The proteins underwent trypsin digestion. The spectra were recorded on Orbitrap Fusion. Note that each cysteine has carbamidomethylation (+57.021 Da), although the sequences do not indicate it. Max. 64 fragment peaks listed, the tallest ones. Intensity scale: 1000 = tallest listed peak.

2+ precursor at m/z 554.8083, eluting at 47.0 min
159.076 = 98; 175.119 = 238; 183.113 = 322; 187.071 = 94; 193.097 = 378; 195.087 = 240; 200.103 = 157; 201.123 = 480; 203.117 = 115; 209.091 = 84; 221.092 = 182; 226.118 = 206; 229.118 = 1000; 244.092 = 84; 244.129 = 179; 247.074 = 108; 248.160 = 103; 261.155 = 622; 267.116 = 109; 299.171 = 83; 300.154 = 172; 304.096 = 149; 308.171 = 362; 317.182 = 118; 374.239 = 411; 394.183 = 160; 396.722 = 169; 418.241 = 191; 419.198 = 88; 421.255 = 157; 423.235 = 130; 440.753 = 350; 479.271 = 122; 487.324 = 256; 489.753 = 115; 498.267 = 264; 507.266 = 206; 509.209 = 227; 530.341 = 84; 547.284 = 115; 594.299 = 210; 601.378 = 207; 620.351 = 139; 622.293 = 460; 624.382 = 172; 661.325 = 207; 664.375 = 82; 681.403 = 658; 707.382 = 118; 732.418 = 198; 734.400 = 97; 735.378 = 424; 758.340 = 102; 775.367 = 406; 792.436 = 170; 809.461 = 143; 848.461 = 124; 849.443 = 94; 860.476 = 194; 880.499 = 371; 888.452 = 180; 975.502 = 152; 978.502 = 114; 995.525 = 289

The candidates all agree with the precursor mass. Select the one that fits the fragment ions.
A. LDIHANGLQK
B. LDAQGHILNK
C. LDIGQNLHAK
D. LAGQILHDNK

The answer is LDAQGHILNK, option B. Matches (b and y ions) = 5 for A, 15 for B, 5 for C and 4 for D.

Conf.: 0.99
Ions assigned: 159.076 int. DA-CO, 187.071 int. DA, 195.087 int. GH, 200.103 int. AQ, 201.123 a2, 229.118 b2, 244.129 y2-NH3, 261.155 y2, 300.154 b3, 308.171 int. GHI, 374.239 y3, 394.183 int. AQGH, 396.722 y7-NH3 2+, 421.255 int. GHIL, 440.753 y8 2+, 487.324 y4, 489.753 y9-NH3 2+, 498.267 y9 2+, 594.299 a6, 622.293 b6, 624.382 y5, 664.375 y6-NH3, 681.403 y6, 707.382 a7, 735.378 b7, 792.436 y7-NH3, 809.461 y7, 848.461 b8, 880.499 y8, 978.502 y9-NH3, 995.525 y9